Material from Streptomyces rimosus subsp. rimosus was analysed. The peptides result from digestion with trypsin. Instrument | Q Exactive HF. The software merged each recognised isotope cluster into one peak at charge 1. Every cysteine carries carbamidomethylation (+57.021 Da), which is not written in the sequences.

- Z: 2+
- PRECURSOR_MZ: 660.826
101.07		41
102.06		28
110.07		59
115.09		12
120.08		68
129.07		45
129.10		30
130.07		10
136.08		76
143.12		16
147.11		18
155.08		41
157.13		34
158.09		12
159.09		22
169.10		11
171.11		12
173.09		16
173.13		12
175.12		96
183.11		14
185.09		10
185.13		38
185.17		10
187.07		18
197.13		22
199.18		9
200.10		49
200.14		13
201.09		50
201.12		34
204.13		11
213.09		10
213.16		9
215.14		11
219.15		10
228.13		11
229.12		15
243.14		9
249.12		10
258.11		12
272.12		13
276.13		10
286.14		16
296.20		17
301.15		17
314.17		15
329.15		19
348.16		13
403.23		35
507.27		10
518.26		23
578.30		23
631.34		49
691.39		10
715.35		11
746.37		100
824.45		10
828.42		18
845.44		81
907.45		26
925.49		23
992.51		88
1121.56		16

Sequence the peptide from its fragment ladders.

The precursor m/z of 660.826 at charge 2+ translates to a neutral mass of 1319.637 Da.

The y-ion series, read from the C-terminus, with a start of 19.018 (water plus a proton):
y1 175.12: +156.10 = R
y3 403.23: +228.11 = possibly D + L/I, or E + V, or M + P
y4 518.26: +115.03 = D
y5 631.34: +113.08 = L/I
y6 746.37: +115.03 = D
y7 845.44: +99.07 = V
y8 992.51: +147.07 = F
y9 1121.56: +129.05 = E
The last y ion falls 199.08 short of MH+, which corresponds to possibly A + Q

b-ion series, N-terminus onward, starting at 1.007 (a proton):
b 129.07: +128.06 = possibly Q, or A + G
b 200.10: +71.03 = A
b 329.15: +129.05 = E

Combined: <gap 128.06>AEFVDLD<gap 228.11>R. These steps give only the mass of each gap. I and L are not distinguished.

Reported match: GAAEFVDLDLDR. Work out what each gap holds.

- GA: calculated 128.059, observed 128.06
- LD: calculated 228.111, observed 228.11
Its calculated mass is 1319.636 Da, and the precursor gives 1319.637.

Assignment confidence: 99%
Ions assigned:
y6 746.37
y1 175.12
y8 992.51
y7 845.44
immonium F 120.08
int AE 201.09
b3 200.10
y5 631.34
b2 129.07
a2 101.07
y3 403.23
int DL-CO 201.12
immonium E 102.06
y4 518.26
b4 329.15
y7-NH3 828.42
a4 301.15
y9 1121.56
int AE-CO 173.09
int DL 229.12
int AAE 272.12
int AEF 348.16
y1-NH3 158.09